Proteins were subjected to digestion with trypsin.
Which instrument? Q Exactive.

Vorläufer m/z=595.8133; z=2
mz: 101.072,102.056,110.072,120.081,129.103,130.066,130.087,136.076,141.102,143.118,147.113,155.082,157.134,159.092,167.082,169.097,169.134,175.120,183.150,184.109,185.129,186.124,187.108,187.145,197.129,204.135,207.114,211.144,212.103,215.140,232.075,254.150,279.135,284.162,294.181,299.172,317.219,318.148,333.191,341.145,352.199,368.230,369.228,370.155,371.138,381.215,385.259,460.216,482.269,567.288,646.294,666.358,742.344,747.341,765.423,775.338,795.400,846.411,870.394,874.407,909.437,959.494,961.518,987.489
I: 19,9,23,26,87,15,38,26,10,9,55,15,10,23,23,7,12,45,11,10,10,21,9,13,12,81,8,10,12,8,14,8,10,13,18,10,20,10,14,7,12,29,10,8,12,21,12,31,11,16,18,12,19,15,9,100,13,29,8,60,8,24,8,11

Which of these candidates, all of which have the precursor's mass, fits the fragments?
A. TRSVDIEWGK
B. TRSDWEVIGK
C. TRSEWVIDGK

B, peptide TRSDWEVIGK.

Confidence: near certain, 99%
Peak labels:
E immonium	102.06
y1-H2O	129.10
y1-NH3	130.09
y1	147.11
W immonium	159.09
y2-H2O	186.12
y2-NH3	187.11
y2	204.14
y3	317.22
b4	460.22
b5	646.29
a6	747.34
b6	775.34
a7	846.41
b7	874.41
a8	959.49
b8	987.49